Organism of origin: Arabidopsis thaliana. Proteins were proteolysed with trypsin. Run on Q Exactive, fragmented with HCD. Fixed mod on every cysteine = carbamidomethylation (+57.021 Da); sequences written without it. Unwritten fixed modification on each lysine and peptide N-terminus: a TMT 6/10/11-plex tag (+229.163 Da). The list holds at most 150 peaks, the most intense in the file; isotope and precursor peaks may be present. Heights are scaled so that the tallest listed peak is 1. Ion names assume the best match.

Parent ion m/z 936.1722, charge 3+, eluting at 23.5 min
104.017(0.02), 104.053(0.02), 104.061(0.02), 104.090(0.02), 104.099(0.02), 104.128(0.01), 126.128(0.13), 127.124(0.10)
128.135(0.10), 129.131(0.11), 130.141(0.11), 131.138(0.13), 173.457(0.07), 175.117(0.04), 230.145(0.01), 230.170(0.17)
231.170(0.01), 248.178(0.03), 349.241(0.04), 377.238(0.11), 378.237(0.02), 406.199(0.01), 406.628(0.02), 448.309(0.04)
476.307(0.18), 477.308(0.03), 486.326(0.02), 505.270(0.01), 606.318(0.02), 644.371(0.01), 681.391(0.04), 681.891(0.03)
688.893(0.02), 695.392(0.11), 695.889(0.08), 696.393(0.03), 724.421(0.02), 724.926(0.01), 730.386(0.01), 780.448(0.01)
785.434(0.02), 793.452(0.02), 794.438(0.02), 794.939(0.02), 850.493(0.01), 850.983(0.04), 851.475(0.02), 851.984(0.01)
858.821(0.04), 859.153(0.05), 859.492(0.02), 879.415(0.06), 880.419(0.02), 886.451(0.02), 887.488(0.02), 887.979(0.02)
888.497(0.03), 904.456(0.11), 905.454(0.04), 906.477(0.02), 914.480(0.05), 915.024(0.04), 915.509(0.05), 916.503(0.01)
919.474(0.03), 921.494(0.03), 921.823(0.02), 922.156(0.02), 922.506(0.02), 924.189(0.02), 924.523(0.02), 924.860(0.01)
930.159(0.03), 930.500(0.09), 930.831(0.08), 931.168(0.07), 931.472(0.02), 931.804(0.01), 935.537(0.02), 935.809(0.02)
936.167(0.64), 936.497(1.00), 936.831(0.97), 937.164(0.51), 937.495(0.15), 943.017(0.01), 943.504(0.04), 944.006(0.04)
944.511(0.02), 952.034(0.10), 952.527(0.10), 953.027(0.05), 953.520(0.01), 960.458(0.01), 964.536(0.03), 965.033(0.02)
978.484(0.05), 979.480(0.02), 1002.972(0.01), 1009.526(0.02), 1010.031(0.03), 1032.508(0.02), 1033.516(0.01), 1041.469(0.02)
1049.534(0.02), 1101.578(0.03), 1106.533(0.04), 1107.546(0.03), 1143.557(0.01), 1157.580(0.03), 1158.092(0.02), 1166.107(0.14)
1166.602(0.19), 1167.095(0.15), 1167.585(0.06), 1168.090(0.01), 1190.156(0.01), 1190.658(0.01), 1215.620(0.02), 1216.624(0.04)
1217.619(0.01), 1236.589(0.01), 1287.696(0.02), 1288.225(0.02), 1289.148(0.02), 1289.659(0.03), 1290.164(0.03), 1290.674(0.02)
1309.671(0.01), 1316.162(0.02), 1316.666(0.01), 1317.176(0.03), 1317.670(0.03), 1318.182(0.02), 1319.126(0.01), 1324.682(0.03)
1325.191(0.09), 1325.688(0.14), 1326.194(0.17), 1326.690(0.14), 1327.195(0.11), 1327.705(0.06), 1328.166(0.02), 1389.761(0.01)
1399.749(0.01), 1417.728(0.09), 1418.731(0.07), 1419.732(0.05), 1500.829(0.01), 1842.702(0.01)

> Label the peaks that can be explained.
* 175.117 = y1 +R
* 406.199 = y4 +SGS
* 505.270 = y5 +V
* 606.318 = y6 +T
* 879.415 = y9 +GSE
* 978.484 = y10 +V
* 1106.533 = y11 +Q
* 1417.728 = y14 +PTI
* 887.979 = y15++ +K
* 952.034 = y16++ +Q
* 1009.526 = y17++ +D
* 1166.107 = y20++ +PSE
* 1215.620 = y21++ +V
* 377.238 = b1 +F
* 476.307 = b2 +V
* 904.456 = b6
* 1032.508 = b7 +Q
* 1389.761 = b8 +K
* 695.392 = b8++
* 794.438 = b10++ +PT
* 850.983 = b11++ +I
* 915.024 = b12++ +Q
* 964.536 = b13++ +V
* 960.458 = y10-H2O
* 943.017 = y16-H2O++
* 943.504 = y16-NH3++
* 1157.580 = y20-NH3++
* 886.451 = b6-H2O
* 785.434 = b10-H2O++
* 349.241 = a1
* 448.309 = a2
* 930.159 = precursor-H2O+++
* 930.500 = precursor-NH3+++
* 936.167 = precursor+++
* 730.386 = EDQK internal
* 914.480 = PSEDQK internal
* 230.170 = intact tag
* 126.128 = reporter
* 127.124 = reporter
* 128.135 = reporter
* 129.131 = reporter
* 130.141 = reporter
* 131.138 = reporter
* 477.308 = b2 isotope
* 695.889 = b8++ isotope
* 696.393 = b8++ 2nd isotope
* 794.939 = b10++ isotope
* 880.419 = y9 isotope
* 905.454 = b6 isotope
* 930.831 = precursor-NH3+++ isotope
* 931.168 = precursor-NH3+++ 2nd isotope
* 936.497 = precursor+++ isotope
* 936.831 = precursor+++ 2nd isotope
* 937.164 = precursor+++ 3rd isotope
* 944.006 = y16-NH3++ isotope
* 944.511 = y16-NH3++ 2nd isotope
* 952.527 = y16++ isotope
* 953.027 = y16++ 2nd isotope
* 965.033 = b13++ isotope
* 979.480 = y10 isotope
* 1010.031 = y17++ isotope
* 1033.516 = b7 isotope
* 1107.546 = y11 isotope
* 1166.602 = y20++ isotope
* 1167.095 = y20++ 2nd isotope
* 1418.731 = y14 isotope
* 1419.732 = y14 2nd isotope

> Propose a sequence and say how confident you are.
FVPSEDQKPTIQVGSETVSGSR, probability 99%

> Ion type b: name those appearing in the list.
b1, b2, b6, b7, b8, b10, b11, b12 and b13.

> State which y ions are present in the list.
y1, y4, y5, y6, y9, y10, y11, y14, y15, y16, y17, y20 and y21.